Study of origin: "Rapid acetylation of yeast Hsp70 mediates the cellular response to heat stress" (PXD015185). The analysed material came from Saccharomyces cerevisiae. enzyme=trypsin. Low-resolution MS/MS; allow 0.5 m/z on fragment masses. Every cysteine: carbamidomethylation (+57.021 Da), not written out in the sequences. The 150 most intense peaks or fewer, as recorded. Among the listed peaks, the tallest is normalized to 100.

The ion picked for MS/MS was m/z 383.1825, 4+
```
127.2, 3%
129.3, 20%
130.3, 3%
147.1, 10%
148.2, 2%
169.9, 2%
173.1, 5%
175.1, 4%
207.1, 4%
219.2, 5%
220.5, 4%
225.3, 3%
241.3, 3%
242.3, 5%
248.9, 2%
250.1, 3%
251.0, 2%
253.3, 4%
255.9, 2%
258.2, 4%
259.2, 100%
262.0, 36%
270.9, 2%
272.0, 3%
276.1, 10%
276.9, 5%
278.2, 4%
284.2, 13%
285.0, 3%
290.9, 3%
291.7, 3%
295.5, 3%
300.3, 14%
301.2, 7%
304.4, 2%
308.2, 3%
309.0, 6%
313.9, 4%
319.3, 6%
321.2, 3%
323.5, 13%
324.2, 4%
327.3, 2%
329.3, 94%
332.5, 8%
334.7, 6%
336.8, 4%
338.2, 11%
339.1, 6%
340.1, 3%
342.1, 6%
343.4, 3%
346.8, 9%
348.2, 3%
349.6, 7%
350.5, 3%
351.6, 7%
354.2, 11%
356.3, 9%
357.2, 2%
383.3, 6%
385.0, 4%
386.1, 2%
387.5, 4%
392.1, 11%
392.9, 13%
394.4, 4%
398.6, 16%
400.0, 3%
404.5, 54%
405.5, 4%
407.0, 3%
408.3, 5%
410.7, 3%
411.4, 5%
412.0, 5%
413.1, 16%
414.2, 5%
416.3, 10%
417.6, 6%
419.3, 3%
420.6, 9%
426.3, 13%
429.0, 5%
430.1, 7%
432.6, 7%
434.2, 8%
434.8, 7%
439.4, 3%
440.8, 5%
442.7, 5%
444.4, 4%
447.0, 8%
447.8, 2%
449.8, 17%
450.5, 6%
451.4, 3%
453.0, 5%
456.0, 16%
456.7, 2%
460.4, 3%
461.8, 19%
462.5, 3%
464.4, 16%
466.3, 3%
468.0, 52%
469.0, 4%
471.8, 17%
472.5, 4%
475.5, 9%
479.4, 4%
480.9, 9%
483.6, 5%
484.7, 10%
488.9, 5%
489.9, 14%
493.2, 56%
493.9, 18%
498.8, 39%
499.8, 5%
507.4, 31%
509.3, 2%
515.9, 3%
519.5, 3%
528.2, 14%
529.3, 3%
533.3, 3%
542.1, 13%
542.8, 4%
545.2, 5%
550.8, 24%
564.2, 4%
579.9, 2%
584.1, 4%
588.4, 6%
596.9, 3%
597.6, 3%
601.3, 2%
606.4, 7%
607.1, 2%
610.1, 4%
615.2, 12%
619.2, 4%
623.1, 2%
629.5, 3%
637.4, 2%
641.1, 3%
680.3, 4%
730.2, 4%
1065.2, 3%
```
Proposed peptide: KGDEDSDHELKEK
Conf.: 99%
Mods: none; Molecular formula: C62H100N18O27; Precursor mass error: +0.2 ppm; Share of listed intensity explained: 44%; Bond coverage: 9 of 12; Protein match: Histone deacetylase HOS3 (HOS3, Q02959); Position in protein: 624-636; Organism: Saccharomyces cerevisiae; Observed mass: 1528.701 Da
Ions assigned:
m/z 259.2: y4^2 or y2-NH3
m/z 329.3: y8^3
m/z 493.2: y8^2
m/z 404.5: y3
m/z 468.0: y12^3
m/z 262.0: y6^3
m/z 507.4: b9^2
m/z 550.8: y9^2
m/z 449.8: y7^2
m/z 413.1: b4-NH3 or b11-H2O^3
m/z 528.2: b5-NH3
m/z 300.3: y7^3
m/z 284.2: b3-NH3
m/z 615.2: y10^2 or b6-NH3
m/z 392.1: y6^2
m/z 147.1: y1
m/z 276.1: y2
m/z 545.2: b5
m/z 405.5: y3 M+1
m/z 529.3: b5-NH3 M+1